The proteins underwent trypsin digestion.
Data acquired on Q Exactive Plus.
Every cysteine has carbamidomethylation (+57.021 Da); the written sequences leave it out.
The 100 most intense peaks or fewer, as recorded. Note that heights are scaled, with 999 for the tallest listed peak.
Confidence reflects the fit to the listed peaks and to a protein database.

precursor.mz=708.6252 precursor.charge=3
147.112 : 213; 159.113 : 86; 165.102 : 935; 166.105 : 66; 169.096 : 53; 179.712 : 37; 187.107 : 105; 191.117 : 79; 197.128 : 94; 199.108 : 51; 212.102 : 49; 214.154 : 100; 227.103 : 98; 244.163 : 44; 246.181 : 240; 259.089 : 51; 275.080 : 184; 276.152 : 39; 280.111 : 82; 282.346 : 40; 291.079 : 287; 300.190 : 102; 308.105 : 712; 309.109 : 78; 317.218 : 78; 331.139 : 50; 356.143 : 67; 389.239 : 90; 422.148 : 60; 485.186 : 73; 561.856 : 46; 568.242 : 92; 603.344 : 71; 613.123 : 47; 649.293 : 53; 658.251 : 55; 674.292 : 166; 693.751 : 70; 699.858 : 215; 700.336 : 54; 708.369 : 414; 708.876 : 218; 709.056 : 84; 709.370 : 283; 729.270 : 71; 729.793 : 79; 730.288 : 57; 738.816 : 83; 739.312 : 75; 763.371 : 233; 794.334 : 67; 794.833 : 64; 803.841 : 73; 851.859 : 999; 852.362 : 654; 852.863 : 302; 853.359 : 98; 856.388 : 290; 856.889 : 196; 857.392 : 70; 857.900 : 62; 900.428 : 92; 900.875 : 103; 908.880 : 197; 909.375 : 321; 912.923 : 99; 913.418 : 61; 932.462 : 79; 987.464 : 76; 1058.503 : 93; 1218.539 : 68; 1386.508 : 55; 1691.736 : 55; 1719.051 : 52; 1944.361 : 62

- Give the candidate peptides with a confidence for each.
  FCNPEEECASHCGSAAAVK
Estimated probability: 99%

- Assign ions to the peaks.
  y1+ at 147.112 | y3++ at 159.113 | PE-CO internal at 199.108 | NP internal at 212.102 | PE internal at 227.103 | y2+ at 246.181 | EE internal at 259.089 | CN internal at 275.080 | a2+ at 280.111 | y3-NH3+ at 300.190 | b2+ at 308.105 | b2+ M+1 at 309.109 | y3+ at 317.218 | PEE internal at 356.143 | b3+ at 422.148 | PEEE internal at 485.186 | y16+++ at 568.242 | y7+ at 603.344 | y13++ at 674.292 | y14++ at 738.816 | y14++ M+1 at 739.312 | y8+ at 763.371 | y15-H2O++ at 794.334 | y15-H2O++ M+1 at 794.833 | y16++ at 851.859 | y16++ M+1 at 852.362 | y16++ M+2 at 852.863 | y16++ M+3 at 853.359 | y9+ at 900.428 | y17++ at 908.880 | y17++ M+1 at 909.375 | y10+ at 987.464 | y11+ at 1058.503 | y12+ at 1218.539